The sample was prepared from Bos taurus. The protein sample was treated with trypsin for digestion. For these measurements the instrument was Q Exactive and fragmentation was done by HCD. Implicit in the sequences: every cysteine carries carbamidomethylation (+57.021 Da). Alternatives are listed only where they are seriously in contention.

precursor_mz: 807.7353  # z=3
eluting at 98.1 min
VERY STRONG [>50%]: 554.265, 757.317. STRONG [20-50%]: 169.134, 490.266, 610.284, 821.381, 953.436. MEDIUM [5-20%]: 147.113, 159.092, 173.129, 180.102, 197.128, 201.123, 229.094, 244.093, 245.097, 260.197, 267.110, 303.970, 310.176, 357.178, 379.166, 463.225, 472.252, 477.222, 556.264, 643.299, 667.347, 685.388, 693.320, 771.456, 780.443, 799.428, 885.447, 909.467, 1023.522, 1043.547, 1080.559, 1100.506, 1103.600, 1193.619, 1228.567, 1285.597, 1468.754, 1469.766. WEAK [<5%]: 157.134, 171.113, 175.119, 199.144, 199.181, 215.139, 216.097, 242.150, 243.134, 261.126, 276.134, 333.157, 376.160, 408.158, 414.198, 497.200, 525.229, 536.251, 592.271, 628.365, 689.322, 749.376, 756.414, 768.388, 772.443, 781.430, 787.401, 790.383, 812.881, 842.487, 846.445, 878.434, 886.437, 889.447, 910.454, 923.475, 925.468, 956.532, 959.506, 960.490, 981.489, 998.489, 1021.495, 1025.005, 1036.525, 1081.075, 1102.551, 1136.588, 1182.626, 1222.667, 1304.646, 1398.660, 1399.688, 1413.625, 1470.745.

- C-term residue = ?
  K (lysine).

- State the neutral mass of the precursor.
  A neutral mass of 2420.184 Da follows from (m/z − 1.00728) × 3.

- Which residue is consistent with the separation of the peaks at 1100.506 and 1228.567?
  The step is 128.061; glutamine (Q) has residue mass 128.059 and matches it.

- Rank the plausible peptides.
  #1 HETEIM[Oxidation]PVFQGLNELIPM[Oxidation]YK - 99%

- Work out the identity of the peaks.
  147.113 y1, 169.134 internal PV-CO, 171.113 internal GL, 197.128 internal PV, 215.139 internal EI-CO, 216.097 internal NE-CO, 243.134 internal EI, 244.093 internal NE, 245.097 internal M[Oxidation]P, 261.126 internal IM[Oxidation], 267.110 b2, 276.134 internal FQ, 310.176 y2, 333.157 internal FQG, 357.178 internal LNE, 379.166 b6²⁺, 408.158 internal PM[Oxidation]Y, 414.198 internal GLNE, 472.252 internal PVFQ, 477.222 b8²⁺, 490.266 y4-CH4SO, 497.200 b4, 536.251 y4-H2O, 554.265 y4, 592.271 b5-H2O, 610.284 b5, 643.299 b11²⁺, 667.347 y5, 693.320 b6-CH4SO, 757.317 b6, 780.443 y6, 812.881 b14-NH3²⁺, 821.381 b14²⁺, 889.447 b8-CH4SO, 909.467 y7, 925.468 b16-H2O²⁺, 953.436 b8, 1023.522 y8, 1100.506 b9, 1136.588 y9, 1193.619 y10, 1228.567 b10, 1285.597 b11, 1304.646 y11-NH3, 1398.660 b12, 1468.754 y12, 1469.766 y12 iso1

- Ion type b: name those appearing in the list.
  b2, b4, b5, b6, b8, b9, b10, b11, b12 and b14.

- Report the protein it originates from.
  Aminopeptidase (ERAP1, A0AAA9S835), residues 677 to 696.

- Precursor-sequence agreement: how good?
  The deviation from the calculated m/z of 807.7325 is +3.5 ppm.